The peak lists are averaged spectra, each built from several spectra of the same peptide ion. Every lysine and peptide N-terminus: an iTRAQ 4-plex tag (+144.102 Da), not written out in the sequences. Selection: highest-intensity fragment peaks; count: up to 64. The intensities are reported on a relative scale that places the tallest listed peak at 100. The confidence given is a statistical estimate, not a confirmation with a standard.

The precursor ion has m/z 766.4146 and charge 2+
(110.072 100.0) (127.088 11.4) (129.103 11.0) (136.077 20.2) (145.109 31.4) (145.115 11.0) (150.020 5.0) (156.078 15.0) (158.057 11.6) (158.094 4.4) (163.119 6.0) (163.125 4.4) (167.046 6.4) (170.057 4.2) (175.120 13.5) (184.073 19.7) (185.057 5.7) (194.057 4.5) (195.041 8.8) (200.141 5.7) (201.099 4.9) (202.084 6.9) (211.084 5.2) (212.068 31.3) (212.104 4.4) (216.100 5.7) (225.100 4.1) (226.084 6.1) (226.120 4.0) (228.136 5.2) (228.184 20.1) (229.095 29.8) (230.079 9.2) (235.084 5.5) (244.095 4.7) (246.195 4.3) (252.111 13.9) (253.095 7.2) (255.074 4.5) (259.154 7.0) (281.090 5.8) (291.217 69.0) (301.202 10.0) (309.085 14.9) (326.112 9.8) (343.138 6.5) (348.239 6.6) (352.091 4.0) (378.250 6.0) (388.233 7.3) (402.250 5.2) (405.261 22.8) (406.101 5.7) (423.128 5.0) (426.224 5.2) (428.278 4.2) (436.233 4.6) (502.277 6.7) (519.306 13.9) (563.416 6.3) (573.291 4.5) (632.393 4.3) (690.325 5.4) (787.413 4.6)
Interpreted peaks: 110.072 [imm(H)], 136.077 [imm(Y)], 145.109 [whole tag], 259.154 [b1], 291.217 [y1], 388.233 [y2-NH3], 405.261 [y2], 502.277 [y3-NH3], 519.306 [y3], 632.393 [y4]
Ranked matches:
1) NHNIYNINNK, 0.99
Mods: only the fixed ones
Formula: C61[13C]6H106N20[15N]2O19
Theoretical neutral mass: 1530.8147 Da
Explained intensity: 39%
Cleavages seen: 5 of 9

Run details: The biological material was derived from Plasmodium falciparum. Precursors were fragmented using HCD.